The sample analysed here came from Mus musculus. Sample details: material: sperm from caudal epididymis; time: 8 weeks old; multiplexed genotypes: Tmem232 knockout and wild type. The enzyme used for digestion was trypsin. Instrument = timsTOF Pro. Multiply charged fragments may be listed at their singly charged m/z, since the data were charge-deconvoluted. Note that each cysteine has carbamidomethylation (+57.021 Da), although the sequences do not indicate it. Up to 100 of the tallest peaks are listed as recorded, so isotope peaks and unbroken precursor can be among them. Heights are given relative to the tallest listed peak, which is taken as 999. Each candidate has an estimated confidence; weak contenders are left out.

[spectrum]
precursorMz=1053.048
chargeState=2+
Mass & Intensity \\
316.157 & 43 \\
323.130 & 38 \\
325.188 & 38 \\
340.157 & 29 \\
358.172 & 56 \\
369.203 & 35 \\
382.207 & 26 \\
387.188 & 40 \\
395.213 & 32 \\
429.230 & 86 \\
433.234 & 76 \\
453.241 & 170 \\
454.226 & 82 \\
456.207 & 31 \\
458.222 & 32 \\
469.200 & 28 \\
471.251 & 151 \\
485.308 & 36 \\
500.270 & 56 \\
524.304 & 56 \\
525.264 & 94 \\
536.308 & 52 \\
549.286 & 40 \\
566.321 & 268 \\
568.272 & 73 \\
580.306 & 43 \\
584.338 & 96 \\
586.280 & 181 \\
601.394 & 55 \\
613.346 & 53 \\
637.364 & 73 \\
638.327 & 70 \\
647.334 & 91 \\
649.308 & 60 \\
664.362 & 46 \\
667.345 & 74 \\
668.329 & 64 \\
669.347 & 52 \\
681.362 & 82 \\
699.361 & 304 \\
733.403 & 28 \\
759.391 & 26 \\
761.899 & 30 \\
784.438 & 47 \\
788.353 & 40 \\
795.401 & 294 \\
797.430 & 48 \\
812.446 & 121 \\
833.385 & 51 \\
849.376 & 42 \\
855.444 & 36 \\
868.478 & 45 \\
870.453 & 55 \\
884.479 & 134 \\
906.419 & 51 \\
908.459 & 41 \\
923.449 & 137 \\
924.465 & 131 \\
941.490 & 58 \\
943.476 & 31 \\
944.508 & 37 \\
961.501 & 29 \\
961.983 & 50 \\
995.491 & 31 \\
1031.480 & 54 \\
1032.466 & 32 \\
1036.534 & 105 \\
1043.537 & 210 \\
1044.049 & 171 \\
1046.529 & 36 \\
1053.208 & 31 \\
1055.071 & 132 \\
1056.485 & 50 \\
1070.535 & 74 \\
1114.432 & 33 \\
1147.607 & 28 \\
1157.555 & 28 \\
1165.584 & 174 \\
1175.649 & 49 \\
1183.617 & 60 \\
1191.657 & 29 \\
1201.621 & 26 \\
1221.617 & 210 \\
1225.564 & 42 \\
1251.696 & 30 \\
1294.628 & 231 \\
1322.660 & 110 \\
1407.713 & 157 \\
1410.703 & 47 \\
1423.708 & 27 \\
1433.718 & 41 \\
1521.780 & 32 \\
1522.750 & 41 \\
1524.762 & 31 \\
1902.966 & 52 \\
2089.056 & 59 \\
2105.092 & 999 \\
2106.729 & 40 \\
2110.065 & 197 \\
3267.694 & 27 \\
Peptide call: ALQGTIAQTPETVMQFLEK
Estimated confidence: good
Could also be: n/a
Modified residues: none
Monoisotopic mass: 2104.0874 Da
Matched intensity: 36%
Bonds covered: 7 of 18
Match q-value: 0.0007
Source protein: Mitochondrial intermediate peptidase (Mipep, A6H611)
Precursor neutral mass: 2104.081 Da
Marked peaks: b5-H2O at 453.24, b5-NH3 at 454.23, QTPE internal at 456.21, b5 at 471.25, y4 at 536.31, b6-H2O at 566.32, b6 at 584.34, b7-H2O at 637.36, y5-NH3 at 647.33, y5 at 664.36, y6 at 795.40, b9 at 884.48, y10 at 1221.62, y11 at 1322.66, b14-H2O at 1423.71, y12-NH3 at 1433.72, y13 at 1521.78, y17-H2O at 1902.97, precursor at 2105.09